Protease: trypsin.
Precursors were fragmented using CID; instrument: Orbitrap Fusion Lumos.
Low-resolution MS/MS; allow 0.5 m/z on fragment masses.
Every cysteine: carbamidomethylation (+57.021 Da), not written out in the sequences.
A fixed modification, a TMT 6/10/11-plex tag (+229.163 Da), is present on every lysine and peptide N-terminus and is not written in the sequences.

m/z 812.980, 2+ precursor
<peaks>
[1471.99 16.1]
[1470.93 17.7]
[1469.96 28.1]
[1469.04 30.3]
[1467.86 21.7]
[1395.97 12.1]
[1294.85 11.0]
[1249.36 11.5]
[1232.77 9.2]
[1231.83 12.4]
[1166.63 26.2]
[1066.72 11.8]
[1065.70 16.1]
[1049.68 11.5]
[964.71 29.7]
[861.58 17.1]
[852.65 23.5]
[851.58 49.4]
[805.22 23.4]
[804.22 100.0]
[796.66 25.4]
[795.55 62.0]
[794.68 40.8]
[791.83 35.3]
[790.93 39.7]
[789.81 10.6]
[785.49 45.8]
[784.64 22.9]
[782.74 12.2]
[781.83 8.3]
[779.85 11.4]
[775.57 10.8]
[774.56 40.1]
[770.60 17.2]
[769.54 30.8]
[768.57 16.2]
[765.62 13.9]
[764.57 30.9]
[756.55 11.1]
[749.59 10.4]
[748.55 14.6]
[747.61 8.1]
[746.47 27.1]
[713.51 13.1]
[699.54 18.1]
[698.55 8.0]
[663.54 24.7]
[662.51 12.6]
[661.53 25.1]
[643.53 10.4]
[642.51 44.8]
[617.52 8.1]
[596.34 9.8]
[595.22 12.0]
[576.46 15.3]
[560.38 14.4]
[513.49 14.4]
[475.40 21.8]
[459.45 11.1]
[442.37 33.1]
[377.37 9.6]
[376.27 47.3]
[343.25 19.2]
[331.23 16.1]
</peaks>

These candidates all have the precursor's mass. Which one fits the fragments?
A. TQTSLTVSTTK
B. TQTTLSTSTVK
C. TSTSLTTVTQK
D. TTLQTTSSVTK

The answer is TQTTLSTSTVK, option B.

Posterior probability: 99%
Fragment assignments:
  331.23 b1
  376.27 y1
  377.37 y1 13C
  442.37 b2-NH3
  459.45 b2
  475.40 y2
  560.38 b3
  576.46 y3
  661.53 b4
  662.51 b4 13C
  663.54 y4
  756.55 b5-H2O
  764.57 y5
  765.62 y5 13C
  774.56 b5
  775.57 b5 13C
  804.22 precursor-H2O^2+
  851.58 y6
  852.65 y6 13C
  861.58 b6
  964.71 y7
  1049.68 b8
  1065.70 y8
  1066.72 y8 13C
  1166.63 y9
  1231.83 b10-H2O
  1294.85 y10